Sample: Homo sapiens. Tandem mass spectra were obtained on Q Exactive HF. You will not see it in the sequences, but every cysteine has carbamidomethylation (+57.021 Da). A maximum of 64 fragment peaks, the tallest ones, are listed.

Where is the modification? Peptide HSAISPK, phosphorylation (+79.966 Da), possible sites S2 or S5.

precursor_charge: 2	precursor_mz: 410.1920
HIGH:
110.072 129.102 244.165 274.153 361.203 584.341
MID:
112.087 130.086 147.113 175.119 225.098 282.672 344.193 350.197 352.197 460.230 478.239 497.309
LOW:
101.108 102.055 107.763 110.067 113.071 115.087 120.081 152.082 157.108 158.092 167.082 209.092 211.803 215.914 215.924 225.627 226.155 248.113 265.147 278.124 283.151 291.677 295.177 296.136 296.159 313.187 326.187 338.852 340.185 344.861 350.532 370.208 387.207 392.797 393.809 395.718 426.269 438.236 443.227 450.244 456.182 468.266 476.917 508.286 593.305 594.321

On the basis of b2 at 225.098 and b3 at 296.136, the site that fits is S5, not S2. It sits on S5: HSAIS(+79.97)PK.

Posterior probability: 99%
Fragment matches: 101.108 = immonium K | 110.072 = immonium H | 129.102 = y1-H2O | 130.086 = y1-NH3 | 147.113 = y1 | 225.098 = b2 | 226.155 = y2-H2O | 244.165 = y2 | 278.124 = b3-H2O | 296.136 = b3 | 313.187 = y3-H3PO4 | 361.203 = precursor-H3PO4^2+ | 426.269 = y4-H3PO4 | 478.239 = b5-H3PO4 | 497.309 = y5-H3PO4 | 584.341 = y6-H3PO4